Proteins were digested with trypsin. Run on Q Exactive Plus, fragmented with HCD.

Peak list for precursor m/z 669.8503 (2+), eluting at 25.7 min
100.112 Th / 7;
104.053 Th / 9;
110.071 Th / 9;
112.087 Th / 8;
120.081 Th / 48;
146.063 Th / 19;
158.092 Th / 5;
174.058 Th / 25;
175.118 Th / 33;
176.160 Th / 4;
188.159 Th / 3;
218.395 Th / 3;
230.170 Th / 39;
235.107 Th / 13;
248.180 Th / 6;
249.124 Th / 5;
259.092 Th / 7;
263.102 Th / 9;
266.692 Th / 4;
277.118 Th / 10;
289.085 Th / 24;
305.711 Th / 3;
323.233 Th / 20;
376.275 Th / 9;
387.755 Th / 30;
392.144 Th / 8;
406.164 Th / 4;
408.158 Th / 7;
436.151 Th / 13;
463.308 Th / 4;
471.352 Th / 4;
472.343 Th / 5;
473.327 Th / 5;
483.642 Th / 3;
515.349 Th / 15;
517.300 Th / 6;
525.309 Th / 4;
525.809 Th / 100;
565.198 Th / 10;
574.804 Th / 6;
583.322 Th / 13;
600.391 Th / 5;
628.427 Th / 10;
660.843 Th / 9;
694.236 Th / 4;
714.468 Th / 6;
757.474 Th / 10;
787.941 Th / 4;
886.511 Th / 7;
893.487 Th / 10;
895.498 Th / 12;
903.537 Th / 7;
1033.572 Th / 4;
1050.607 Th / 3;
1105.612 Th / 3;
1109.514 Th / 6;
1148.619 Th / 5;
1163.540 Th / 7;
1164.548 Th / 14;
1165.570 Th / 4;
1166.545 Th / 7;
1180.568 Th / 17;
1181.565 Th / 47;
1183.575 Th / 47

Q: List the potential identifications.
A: (ac)-MDFEELK(tmt)R, probability 0.99

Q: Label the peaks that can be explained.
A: 104.05 = immonium M | 112.09 = immonium R-NH3 | 120.08 = immonium F | 146.06 = a1+ | 158.09 = y1-NH3+ | 174.06 = b1+ | 175.12 = y1+ | 230.17 = tag ion | 235.11 = internal-DF-CO | 249.12 = internal-FE-CO | 259.09 = internal-EE | 263.10 = internal-DF | 277.12 = internal-FE | 289.09 = b2+ | 387.76 = y4++ | 392.14 = internal-DFE | 408.16 = a3+ | 436.15 = b3+ | 515.35 = y2-NH3+ | 517.30 = y6-NH3++ | 525.81 = y6++ | 565.20 = b4+ | 574.80 = y7-NH3++ | 583.32 = y7++ | 600.39 = internal-ELK(tmt) | 628.43 = y3-NH3+ | 660.84 = precursor-H2O++ | 694.24 = b5+ | 757.47 = y4-NH3+ | 886.51 = y5-NH3+ | 903.54 = y5+ | 1050.61 = y6+ | 1148.62 = y7-NH3+

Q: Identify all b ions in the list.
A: b1, b2, b3, b4 and b5.

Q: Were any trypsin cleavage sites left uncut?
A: Missed cleavage count: 1; located after K7.